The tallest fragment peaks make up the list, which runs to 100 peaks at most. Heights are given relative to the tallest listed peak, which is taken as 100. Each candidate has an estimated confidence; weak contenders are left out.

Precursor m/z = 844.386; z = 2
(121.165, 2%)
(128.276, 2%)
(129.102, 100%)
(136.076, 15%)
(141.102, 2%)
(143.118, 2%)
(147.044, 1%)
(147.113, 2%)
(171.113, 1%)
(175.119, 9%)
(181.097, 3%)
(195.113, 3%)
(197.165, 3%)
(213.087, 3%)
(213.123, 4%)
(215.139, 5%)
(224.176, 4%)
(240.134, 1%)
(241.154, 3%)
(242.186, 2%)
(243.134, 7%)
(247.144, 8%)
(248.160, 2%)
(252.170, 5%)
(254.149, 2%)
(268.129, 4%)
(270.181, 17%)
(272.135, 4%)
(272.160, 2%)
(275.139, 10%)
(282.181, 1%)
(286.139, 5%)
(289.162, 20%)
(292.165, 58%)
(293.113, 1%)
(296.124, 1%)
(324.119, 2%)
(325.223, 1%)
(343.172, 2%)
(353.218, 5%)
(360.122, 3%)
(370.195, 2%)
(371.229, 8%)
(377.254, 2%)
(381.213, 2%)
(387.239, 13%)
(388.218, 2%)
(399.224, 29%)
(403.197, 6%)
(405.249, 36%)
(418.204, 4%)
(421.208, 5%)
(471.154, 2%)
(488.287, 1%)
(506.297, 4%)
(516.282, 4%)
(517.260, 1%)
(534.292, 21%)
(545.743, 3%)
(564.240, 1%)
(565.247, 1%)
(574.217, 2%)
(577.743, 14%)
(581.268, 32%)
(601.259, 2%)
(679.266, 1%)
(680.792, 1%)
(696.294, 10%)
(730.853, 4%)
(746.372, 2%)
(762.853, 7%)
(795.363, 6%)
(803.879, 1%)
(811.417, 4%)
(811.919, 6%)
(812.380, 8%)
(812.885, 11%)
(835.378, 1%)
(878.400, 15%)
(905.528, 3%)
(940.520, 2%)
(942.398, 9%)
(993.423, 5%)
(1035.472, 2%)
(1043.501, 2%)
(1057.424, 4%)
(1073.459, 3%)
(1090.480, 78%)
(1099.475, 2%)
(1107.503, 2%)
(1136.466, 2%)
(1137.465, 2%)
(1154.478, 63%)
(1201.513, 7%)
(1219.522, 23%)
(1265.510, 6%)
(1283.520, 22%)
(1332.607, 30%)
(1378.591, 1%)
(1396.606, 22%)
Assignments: y(1) +R 175.12, y(2) +N 289.16, y(3) +E 418.20, y(4) +Y 581.27, y(5) +D 696.29, y(6) +V 795.36, y(7) +M[Oxidation] 942.40, y(8) +D 1057.42, y(9) +P 1154.48, y(9)++ 577.74, y(10) +E 1283.52, y(11) +I 1396.61, y(12)++ +K 762.85, b(2) +YK 292.17, b(3) +I 405.25, b(4) +E 534.29, b(6) +PD 746.37, b(9) +M[Oxidation]VD 1107.50, y(2)-NH3 272.14, y(4)-NH3 564.24, y(5)-NH3 679.27, y(7)-CH4SO 878.40, y(8)-CH4SO 993.42, y(9)-H2O 1136.47, y(10)-CH4SO 1219.52, y(10)-H2O 1265.51, y(11)-CH4SO 1332.61, y(11)-H2O 1378.59, y(12)-CH4SO++ 730.85, b(2)-NH3 275.14, b(3)-H2O 387.24, b(3)-NH3 388.22, b(4)-H2O 516.28, b(4)-NH3 517.26, b(9)-CH4SO 1043.50, b(9)-NH3 1090.48, b(9)-NH3++ 545.74, a(3) 377.25, a(4) 506.30, p-H2O++ 835.38, int. PD 213.09, int. IE-CO 215.14, int. KI 242.19, int. IE 243.13, int. YE 293.11, int. KIE-H2O 353.22, int. PDM[Oxidation] 360.12, int. KIE 371.23, int. PDM[Oxidation]VD 574.22, immonium Y 136.08, y(9)-H2O M+1 1137.47
Candidate sequences:
  YKIEPDM[Oxidation]VDYENR	almost certain
Formula: C73H110N18O26S
Calculated mass: 1686.7559 Da
Cleavages seen: 12 of 12
Protein's organism: Acetivibrio thermocellus
Neutral mass: 1686.757 Da
Order taken from the database: none

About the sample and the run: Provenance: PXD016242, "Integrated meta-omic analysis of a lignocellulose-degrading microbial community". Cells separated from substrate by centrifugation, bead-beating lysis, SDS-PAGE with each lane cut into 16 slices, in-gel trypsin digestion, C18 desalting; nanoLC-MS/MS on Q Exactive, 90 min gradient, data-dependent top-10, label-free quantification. Sample conditions: organism: SEM1b microbial consortium (Ruminiclostridium thermocellum, Coprothermobacter proteolyticus, Methanothermobacter thermautotrophicus and others); material: cells from culture; medium: spruce cellulose medium; time: 23 h. Cleaved with trypsin. Acquisition: HCD on Q Exactive.